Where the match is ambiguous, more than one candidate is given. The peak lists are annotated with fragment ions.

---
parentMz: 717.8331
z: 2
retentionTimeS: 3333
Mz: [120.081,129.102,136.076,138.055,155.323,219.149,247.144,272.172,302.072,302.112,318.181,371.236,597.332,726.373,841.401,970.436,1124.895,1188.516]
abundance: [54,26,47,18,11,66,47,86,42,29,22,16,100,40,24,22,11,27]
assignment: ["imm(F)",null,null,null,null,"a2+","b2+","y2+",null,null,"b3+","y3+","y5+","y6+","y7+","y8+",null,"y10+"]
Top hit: VFAM(+15.99)EDEPEVPR (confidence 99%)
Mods: oxidation on M4 | Elemental formula: C62H95N15O22S | Calculated monoisotopic mass: 1433.6497 Da | Mass error: +1.4 ppm | Intensity explained: 73% | Measured neutral mass: 1433.652 Da | Stretches of unproven order: V1-F2, P8-E9, P11-R12

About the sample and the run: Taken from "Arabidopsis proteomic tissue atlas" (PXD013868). The sample comes from Arabidopsis thaliana. The sample: strain: Columbia-0; genotype: wild type. The digest was prepared with trypsin. Instrument: Q Exactive HF; fragmentation: HCD.